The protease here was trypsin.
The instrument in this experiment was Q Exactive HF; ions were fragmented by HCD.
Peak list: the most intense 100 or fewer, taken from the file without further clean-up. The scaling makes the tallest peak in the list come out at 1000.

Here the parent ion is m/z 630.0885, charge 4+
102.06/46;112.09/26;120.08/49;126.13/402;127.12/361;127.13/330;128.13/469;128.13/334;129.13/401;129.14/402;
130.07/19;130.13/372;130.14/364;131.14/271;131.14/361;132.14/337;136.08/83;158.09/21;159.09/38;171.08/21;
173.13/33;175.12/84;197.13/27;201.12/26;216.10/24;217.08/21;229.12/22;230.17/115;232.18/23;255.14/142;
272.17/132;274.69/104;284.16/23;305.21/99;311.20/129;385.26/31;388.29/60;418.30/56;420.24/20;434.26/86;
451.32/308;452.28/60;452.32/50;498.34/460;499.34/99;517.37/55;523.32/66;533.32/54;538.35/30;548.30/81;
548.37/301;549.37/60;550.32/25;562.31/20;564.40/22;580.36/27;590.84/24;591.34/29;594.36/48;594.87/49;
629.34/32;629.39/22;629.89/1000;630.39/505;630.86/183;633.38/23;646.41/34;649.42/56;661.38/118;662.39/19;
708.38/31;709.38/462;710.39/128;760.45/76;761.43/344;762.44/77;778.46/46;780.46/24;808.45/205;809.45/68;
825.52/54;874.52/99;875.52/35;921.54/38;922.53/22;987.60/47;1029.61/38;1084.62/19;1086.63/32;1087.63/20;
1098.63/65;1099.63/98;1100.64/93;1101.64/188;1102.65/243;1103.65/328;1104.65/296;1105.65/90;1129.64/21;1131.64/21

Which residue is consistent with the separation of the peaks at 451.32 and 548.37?
With a residue mass of 97.05, proline (P) matches the gap of 97.05.

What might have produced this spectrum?
(tmtpro)-FAADVLSGGDTSTNVETPK(tmtpro)
Reliability: 99%

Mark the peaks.
102.06 -> Imm-E | 120.08 -> Imm-F | 126.13 -> tag reporter | 127.12 -> tag reporter | 127.13 -> tag reporter | 128.13 -> tag reporter | 128.13 -> tag reporter | 129.13 -> tag reporter | 129.14 -> tag reporter | 130.13 -> tag reporter | 130.14 -> tag reporter | 131.14 -> tag reporter | 131.14 -> tag reporter | 132.14 -> tag reporter | 274.69 -> y2²⁺ | 305.21 -> tag ion | 451.32 -> y1 | 452.28 -> b1 | 452.32 -> y1 isotope | 523.32 -> b2 | 548.37 -> y2 | 549.37 -> y2 isotope | 594.36 -> b3 | 649.42 -> y3 | 709.38 -> b4 | 710.39 -> b4 isotope | 760.45 -> y4-H2O | 761.43 -> y4-NH3 | 762.44 -> y4-NH3 isotope | 778.46 -> y4 | 808.45 -> b5 | 809.45 -> b5 isotope | 921.54 -> b6 | 922.53 -> b6 isotope
Another precursor seems to contribute: (tmtpro)-EVIDIIPR (2+), giving 175.12 -> y1 | 272.17 -> y2 | 385.26 -> y3 | 498.34 -> y4 | 533.32 -> b2 | 646.41 -> b3 | 825.52 -> y7 | 874.52 -> b5 | 987.60 -> b6